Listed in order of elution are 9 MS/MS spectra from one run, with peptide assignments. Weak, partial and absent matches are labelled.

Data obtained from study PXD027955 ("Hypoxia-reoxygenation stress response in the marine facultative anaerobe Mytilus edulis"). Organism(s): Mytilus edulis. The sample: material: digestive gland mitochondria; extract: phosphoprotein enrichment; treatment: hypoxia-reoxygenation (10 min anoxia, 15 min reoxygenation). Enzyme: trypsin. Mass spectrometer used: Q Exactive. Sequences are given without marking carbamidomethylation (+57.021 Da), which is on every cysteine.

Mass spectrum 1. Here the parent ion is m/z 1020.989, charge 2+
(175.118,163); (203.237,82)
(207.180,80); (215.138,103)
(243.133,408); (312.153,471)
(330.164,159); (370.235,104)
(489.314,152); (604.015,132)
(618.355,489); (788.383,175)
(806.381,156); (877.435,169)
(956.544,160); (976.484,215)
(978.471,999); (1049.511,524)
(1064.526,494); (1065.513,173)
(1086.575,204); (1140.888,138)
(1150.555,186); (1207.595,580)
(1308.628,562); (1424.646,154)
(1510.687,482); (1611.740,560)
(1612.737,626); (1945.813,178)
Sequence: LESVTSDTGTATSGDESKVR with an M+1 precursor [very strong]
Formula: C81H138N24O37
Explained intensity: 75%
Fragment annotation: 978.47 = y9, 1612.74 = y16 M+1, 1207.60 = y12, 1308.63 = y13, 1611.74 = y16, 1049.51 = y10, 618.36 = y5, 1510.69 = y15, 312.15 = b3-H2O, 243.13 = b2, 1150.56 = y11, 877.44 = y8, 175.12 = y1, 330.16 = b3, 806.38 = y16^2, 489.31 = y4, 215.14 = a2

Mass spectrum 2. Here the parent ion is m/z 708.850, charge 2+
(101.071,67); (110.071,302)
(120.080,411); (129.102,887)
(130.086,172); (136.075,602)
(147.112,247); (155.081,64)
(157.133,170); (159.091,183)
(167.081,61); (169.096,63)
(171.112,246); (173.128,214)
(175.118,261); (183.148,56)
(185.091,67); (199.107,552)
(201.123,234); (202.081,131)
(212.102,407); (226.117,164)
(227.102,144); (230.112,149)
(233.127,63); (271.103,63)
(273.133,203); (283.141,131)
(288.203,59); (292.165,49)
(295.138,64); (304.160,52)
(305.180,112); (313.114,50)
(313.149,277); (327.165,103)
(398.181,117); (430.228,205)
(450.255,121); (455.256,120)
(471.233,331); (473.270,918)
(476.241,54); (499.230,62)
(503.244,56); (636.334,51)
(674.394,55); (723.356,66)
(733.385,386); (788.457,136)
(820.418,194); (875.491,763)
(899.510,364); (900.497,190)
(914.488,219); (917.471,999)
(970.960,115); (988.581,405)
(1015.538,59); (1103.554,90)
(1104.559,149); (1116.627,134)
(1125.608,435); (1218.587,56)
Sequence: TPNWPSPYPAGTK with an M+1 precursor [very strong]
Formula: C66H94N16O19
Explained intensity: 54%
Fragment annotation: 917.47 = y9, 473.27 = y5, 129.10 = y1-H2O, 136.08 = Imm-Y, 199.11 = b2, 212.10 = AGT-H2O internal, 733.39 = y7, 471.23 = a4, 313.15 = b3, 147.11 = y1, 171.11 = a2, 820.42 = y8, 159.09 = Imm-W, 130.09 = y1-NH3, 226.12 = PAG internal, 230.11 = AGT internal, 1104.56 = y10 M+1, 455.26 = y5-H2O, 398.18 = PNW internal, 305.18 = y3, 327.17 = PAGT internal, 1103.55 = y10, 295.14 = b3-H2O, 499.23 = b4, 636.33 = y6

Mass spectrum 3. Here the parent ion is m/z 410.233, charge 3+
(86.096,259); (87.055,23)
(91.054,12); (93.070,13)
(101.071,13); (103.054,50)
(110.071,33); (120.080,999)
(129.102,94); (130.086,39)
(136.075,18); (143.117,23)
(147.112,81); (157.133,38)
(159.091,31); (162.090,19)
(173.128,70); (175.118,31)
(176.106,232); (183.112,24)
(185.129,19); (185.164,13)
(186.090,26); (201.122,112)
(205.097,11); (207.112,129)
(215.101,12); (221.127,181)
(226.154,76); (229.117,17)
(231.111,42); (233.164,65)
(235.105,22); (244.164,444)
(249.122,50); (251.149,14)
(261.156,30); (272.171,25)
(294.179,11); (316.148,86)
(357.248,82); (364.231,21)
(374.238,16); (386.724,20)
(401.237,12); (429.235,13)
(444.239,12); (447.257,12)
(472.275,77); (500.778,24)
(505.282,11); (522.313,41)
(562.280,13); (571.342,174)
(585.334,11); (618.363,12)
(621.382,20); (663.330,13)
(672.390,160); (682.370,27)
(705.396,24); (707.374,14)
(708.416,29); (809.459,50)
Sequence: SFAITSVIHPR with an M+1 precursor [moderate]; or DLSQNKSVLPK [very weak]
Different peptides fit this precursor.
Fragment annotation for the first candidate: 120.08 = Imm-F, 86.10 = Imm-L/I, 207.11 = a2, 809.46 = y7, 522.31 = y4, 110.07 = Imm-H, 175.12 = y1, 708.42 = y6, 272.17 = y2, 235.11 = b2, 621.38 = y5, 401.24 = ITSV internal, 505.28 = y4-NH3

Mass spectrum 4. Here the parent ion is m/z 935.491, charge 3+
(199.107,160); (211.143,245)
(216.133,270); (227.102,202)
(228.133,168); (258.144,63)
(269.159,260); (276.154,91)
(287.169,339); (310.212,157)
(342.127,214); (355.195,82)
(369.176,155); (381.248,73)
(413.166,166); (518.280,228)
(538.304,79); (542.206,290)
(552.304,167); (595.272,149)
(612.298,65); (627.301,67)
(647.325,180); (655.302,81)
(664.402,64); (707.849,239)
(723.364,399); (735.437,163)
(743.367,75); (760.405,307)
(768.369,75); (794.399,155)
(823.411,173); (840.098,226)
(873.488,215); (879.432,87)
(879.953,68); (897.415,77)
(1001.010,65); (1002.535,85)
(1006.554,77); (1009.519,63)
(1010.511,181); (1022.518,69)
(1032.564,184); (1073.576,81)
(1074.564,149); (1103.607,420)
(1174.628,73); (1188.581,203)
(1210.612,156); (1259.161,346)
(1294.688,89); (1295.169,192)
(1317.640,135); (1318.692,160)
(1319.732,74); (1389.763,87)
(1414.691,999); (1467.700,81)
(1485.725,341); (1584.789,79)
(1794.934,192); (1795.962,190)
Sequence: SKAPPSSPEKPLVAPEDAEIIEIEEK with an M+1 precursor [very strong]
Formula: C124H203N29O44
Explained intensity: 65%
Fragment annotation: 1414.69 = y12, 1259.16 = y23^2, 1485.73 = y13, 287.17 = b3, 760.41 = y6, 542.21 = PEDAE internal, 216.13 = b2, 269.16 = b3-H2O, 211.14 = PL internal, 707.85 = y12^2, 518.28 = y4, 873.49 = y7, 342.13 = PED internal, 1188.58 = y10, 227.10 = PE internal, 1794.93 = y16, 647.33 = y5, 413.17 = APED internal, 199.11 = b2-NH3, 310.21 = PLV internal, 1210.61 = y22^2, 369.18 = PPSS internal, 595.27 = PPSSPE internal, 1317.64 = y11, 276.15 = y2, 1389.76 = b14, 1002.54 = y8, 355.20 = PEK internal, 1073.58 = y9, 1467.70 = y13-H2O, 1584.79 = y14, 743.37 = y13^2, 381.25 = PLVA internal, 1022.52 = b20^2, 664.40 = PEKPLV internal, 1009.52 = b10, 258.14 = y2-H2O

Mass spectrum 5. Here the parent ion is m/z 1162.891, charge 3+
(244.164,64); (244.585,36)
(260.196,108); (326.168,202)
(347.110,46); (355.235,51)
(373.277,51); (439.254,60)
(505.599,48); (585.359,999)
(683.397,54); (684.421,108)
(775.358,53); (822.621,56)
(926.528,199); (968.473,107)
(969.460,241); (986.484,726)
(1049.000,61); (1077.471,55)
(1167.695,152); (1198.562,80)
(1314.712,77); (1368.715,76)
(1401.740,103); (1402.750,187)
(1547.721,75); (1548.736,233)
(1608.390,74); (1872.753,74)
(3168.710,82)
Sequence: QTRPTMTSDPDAMDQDGGPVSMLQNQVPDIIK with an M+1 precursor [weak]
Fragment annotation: 585.36 = y5, 326.17 = PDI internal, 926.53 = y8, 1167.70 = y10, 684.42 = y6, 260.20 = y2, 1368.72 = y12-NH3, 439.25 = PDII internal, 373.28 = y3

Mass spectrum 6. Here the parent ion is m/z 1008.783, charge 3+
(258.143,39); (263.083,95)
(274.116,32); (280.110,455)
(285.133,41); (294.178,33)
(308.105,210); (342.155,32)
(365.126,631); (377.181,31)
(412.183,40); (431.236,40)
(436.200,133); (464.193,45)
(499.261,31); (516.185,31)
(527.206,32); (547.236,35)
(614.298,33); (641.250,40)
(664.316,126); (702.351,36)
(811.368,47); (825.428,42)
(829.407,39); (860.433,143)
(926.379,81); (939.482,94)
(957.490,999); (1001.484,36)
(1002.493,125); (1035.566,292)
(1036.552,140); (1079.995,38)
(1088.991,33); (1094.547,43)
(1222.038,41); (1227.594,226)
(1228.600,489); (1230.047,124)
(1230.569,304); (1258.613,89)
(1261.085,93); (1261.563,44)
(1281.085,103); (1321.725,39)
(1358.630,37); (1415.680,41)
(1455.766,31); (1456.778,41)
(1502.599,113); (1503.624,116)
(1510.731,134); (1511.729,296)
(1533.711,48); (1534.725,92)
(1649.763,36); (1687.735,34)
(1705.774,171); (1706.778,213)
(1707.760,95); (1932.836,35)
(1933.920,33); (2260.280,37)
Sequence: CFGVTPADQDNIGDFEYHPPQGFHFK with an M+1 precursor [moderate]
Fragment annotation: 957.49 = y8, 365.13 = b3, 280.11 = a2, 1706.78 = y14 M+1, 308.11 = b2, 1705.77 = y14, 860.43 = y7, 436.20 = a4, 664.32 = PPQGFH internal, 1230.05 = y21^2, 1534.73 = y12 M+1, 1533.71 = y12, 464.19 = b4, 1094.55 = y9, 285.13 = FH internal, 641.25 = PADQDN internal, 431.24 = y3, 412.18 = PADQ internal, 258.14 = GVT internal, 1080.00 = y18-NH3^2, 1358.63 = y24^2, 547.24 = b5-H2O, 1687.74 = y14-H2O, 294.18 = y2, 342.16 = GFH internal, 527.21 = PADQD internal

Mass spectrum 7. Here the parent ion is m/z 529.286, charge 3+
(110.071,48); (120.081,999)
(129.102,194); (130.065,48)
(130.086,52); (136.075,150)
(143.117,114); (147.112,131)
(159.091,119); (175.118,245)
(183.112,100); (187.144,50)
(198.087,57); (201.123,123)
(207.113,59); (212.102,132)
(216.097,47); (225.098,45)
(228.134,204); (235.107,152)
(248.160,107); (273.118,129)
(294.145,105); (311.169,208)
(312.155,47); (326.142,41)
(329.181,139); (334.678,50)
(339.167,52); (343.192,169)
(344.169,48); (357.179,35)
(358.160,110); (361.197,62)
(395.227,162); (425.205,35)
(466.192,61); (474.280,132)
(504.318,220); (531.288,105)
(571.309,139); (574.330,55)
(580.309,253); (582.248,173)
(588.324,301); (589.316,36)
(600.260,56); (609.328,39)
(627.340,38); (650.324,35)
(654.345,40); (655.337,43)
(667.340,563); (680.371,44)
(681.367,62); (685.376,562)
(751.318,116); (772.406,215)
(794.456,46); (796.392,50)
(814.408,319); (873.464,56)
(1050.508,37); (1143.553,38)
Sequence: LNTITEVFSGQFTK with an M+1 precursor [strong]
Formula: C72H113N17O23
Explained intensity: 47%
Fragment annotation: 120.08 = Imm-F, 667.34 = y6, 814.41 = y7, 580.31 = y5, 311.17 = b3-H2O, 228.13 = b2, 129.10 = y1-H2O, 395.23 = y3, 235.11 = FS internal, 329.18 = b3, 147.11 = y1, 273.12 = SGQ internal, 248.16 = y2, 207.11 = FS-CO internal, 198.09 = NT-H2O internal, 130.09 = y1-NH3, 796.39 = y7-H2O, 312.16 = b3-NH3, 216.10 = NT internal, 654.35 = b6-H2O, 1143.55 = y10

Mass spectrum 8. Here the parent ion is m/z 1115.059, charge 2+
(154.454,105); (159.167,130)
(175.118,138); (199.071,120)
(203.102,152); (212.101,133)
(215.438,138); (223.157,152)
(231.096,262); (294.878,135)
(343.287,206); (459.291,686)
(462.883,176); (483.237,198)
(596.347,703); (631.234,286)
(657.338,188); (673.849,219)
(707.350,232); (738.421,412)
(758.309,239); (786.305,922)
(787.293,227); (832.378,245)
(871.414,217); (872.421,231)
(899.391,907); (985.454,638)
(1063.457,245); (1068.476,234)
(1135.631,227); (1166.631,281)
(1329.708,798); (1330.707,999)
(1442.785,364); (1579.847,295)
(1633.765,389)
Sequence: TESEMAHLYSLLDAAHAQLK with an M+1 precursor [strong]
Formula: C97H154N26O32S
Explained intensity: 57%
Fragment annotation: 1330.71 = y12 M+1, 786.31 = b7, 899.39 = b8, 1329.71 = y12, 596.35 = y5, 459.29 = y4, 738.42 = y7, 1442.79 = y13, 1579.85 = y14, 631.23 = b6-H2O, 231.10 = b2, 758.31 = a7, 203.10 = a2

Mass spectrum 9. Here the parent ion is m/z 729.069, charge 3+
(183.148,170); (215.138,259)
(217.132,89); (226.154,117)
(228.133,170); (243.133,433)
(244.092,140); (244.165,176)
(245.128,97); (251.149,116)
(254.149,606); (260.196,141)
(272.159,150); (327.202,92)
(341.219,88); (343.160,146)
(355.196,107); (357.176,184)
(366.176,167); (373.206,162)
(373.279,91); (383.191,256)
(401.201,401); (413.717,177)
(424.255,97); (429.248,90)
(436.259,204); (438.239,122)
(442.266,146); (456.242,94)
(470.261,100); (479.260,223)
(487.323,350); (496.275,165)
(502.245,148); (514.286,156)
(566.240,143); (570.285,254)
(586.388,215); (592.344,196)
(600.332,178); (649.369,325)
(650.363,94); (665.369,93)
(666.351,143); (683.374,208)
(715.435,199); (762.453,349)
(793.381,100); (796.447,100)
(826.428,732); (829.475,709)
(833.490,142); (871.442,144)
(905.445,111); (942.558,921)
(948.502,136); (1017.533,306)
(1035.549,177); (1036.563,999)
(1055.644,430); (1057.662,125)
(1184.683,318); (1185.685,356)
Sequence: LHDLIGLADSIPLPESTPAPK with an M+1 precursor [very strong]
Formula: C99H162N24O31
Explained intensity: 34%
Fragment annotation: 1036.56 = y10, 826.43 = y8, 762.45 = b7, 649.37 = b6, 1017.53 = b10-H2O, 479.26 = b4, 592.34 = b5, 357.18 = GLAD internal, 600.33 = y6, 413.72 = y8^2, 1035.55 = b10, 244.17 = y2, 366.18 = b3, 496.28 = y5-NH3, 833.49 = b8, 948.50 = b9, 226.15 = y2-H2O, 251.15 = b2, 470.26 = y9^2